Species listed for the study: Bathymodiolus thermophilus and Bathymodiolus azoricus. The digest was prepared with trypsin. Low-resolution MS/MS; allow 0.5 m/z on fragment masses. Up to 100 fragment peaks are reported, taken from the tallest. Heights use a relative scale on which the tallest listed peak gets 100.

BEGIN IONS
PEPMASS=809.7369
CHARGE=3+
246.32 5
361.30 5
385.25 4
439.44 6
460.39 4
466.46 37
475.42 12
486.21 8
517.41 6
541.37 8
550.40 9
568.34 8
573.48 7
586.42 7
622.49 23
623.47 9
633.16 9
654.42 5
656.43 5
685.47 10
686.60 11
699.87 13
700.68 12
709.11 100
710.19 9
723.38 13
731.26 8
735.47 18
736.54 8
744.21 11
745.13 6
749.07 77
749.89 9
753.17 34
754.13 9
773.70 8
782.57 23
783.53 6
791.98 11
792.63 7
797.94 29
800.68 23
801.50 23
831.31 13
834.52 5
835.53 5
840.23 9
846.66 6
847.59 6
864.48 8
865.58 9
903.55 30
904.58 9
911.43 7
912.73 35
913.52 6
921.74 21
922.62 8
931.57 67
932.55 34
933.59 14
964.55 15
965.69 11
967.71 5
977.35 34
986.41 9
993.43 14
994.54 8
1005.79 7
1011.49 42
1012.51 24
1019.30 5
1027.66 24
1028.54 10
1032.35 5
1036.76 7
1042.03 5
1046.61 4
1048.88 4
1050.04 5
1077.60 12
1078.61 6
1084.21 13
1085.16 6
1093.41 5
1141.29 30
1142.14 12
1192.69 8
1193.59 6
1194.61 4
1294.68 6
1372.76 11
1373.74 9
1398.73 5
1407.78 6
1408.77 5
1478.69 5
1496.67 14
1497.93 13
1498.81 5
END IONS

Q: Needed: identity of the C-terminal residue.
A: Lysine [K].

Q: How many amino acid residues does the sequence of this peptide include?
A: 22 residues long.

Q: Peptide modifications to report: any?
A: No, none.

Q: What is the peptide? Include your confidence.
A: ELLTEYDFPGDDTPVIFGSALK
Confidence in the match: 99%

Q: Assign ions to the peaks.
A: 709.11 y14(2+) | 749.07 b13(2+) | 931.57 y9 | 1011.49 b8 | 466.46 y9(2+) | 932.55 y9 M+1 | 977.35 b17(2+) | 903.55 b16(2+) | 1141.29 b21(2+) or y21-NH3(2+) | 1012.51 b8 M+1 | 1027.66 y19-H2O(2+) | 622.49 y6 | 782.57 y15(2+) | 921.74 y17(2+) | 735.47 y7 | 1496.67 b13 | 993.43 b8-H2O | 475.42 y5 | 623.47 y6 M+1 | 986.41 y18(2+) | 840.23 y16(2+) | 568.34 b5-H2O | 994.54 b8-H2O M+1 | 736.54 y7 M+1 | 864.48 b7 | 586.42 b5 | 1036.76 y19(2+) | 834.52 y8 | 1478.69 b13-H2O | 1398.73 y14-H2O

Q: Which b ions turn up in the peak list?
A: b5, b7, b8, b13, b16 and b17.